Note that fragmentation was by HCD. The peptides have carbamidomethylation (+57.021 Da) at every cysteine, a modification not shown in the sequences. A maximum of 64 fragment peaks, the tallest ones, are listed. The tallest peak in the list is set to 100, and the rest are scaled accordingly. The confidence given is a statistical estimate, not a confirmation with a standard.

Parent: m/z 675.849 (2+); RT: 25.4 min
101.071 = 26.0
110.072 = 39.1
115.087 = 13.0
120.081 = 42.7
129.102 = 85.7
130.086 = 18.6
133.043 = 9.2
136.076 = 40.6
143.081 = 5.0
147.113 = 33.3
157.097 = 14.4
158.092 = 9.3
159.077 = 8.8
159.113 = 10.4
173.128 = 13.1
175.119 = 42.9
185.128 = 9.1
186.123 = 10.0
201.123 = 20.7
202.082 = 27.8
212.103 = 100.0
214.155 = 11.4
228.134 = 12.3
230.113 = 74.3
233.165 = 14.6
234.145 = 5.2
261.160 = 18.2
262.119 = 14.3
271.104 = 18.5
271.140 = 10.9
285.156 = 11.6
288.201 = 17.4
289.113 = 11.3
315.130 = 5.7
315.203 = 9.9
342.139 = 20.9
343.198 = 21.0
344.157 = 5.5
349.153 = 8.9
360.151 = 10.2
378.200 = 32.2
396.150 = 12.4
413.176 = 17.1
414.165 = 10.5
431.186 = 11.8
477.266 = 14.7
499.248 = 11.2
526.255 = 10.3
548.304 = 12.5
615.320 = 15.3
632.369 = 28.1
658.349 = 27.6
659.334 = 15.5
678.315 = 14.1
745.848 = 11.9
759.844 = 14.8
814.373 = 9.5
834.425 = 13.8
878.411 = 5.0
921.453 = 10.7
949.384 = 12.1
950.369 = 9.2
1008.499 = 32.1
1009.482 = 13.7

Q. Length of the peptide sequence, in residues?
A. 14 residues.

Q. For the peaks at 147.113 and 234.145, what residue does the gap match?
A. Observed difference: 87.032. Matching residue: serine (S). Residue mass: 87.032.

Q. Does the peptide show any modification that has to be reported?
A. Yes, the peptide bears carbamylation on the N-terminus.

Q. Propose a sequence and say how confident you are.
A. [Carbamyl]-SVLSSGTQAVSGSK [firm]

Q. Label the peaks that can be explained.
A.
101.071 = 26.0 Q immonium
110.072 = 39.1 none
115.087 = 13.0 none
120.081 = 42.7 none
129.102 = 85.7 y1-H2O
130.086 = 18.6 y1-NH3
133.043 = 9.2 none
136.076 = 40.6 none
143.081 = 5.0 none
147.113 = 33.3 y1
157.097 = 14.4 none
158.092 = 9.3 none
159.077 = 8.8 none
159.113 = 10.4 none
173.128 = 13.1 none
175.119 = 42.9 none
185.128 = 9.1 none
186.123 = 10.0 none
201.123 = 20.7 none
202.082 = 27.8 none
212.103 = 100.0 b2-H2O
214.155 = 11.4 none
228.134 = 12.3 none
230.113 = 74.3 b2
233.165 = 14.6 none
234.145 = 5.2 y2
261.160 = 18.2 none
262.119 = 14.3 none
271.104 = 18.5 none
271.140 = 10.9 none
285.156 = 11.6 none
288.201 = 17.4 none
289.113 = 11.3 none
315.130 = 5.7 none
315.203 = 9.9 a3
342.139 = 20.9 none
343.198 = 21.0 b3
344.157 = 5.5 none
349.153 = 8.9 none
360.151 = 10.2 none
378.200 = 32.2 y4
396.150 = 12.4 none
413.176 = 17.1 none
414.165 = 10.5 none
431.186 = 11.8 none
477.266 = 14.7 y5
499.248 = 11.2 b5-H2O
526.255 = 10.3 none
548.304 = 12.5 y6
615.320 = 15.3 none
632.369 = 28.1 none
658.349 = 27.6 y7-H2O
659.334 = 15.5 y7-NH3
678.315 = 14.1 none
745.848 = 11.9 none
759.844 = 14.8 none
814.373 = 9.5 none
834.425 = 13.8 y9
878.411 = 5.0 none
921.453 = 10.7 y10
949.384 = 12.1 none
950.369 = 9.2 none
1008.499 = 32.1 y11
1009.482 = 13.7 none

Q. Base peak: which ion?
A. Identity of m/z 212.103: b2-H2O - the first 2 residues (SV), charge 1+ after loss of water.